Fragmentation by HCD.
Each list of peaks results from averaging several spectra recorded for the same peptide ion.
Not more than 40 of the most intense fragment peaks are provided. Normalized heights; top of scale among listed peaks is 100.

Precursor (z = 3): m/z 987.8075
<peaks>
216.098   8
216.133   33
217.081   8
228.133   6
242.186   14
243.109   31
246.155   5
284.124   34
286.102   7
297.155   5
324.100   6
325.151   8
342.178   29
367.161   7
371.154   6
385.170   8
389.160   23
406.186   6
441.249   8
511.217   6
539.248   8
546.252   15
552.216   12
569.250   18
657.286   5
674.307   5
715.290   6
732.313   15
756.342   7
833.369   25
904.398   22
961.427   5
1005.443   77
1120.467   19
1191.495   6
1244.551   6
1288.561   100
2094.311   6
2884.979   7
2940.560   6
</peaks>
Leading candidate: DTSKNQVVLKVTNMDPADTATYYC[Carbamidomethyl]AR (prob. 0.99)
Modifications: carbamidomethylation on C24
Formula: C125H201N35O44S2
Intensity explained: 85%
Residues whose order the peaks leave open: D1-T2, S3-N5, V7-D15, P16-A17, A25-R26
Peak assignments: y2 at 246.155, y3 at 406.186, y4 at 569.250, y5 at 732.313, y6 at 833.369, y7 at 904.398, y8 at 1005.443, y9 at 1120.467, y11 at 1288.561, b2 at 217.081, b5 at 546.252, b6 at 674.307, y3-NH3 at 389.160, y5-NH3 at 715.290, b3-H2O at 286.102, b6-NH3 at 657.286, internal TN at 216.098, internal SK at 216.133, internal QV at 228.133, internal LK at 242.186, internal NQ at 243.109, internal DPA at 284.124, internal YC[Carbamidomethyl] at 324.100, internal NQV at 342.178, internal PADT at 385.170, internal NQVV at 441.249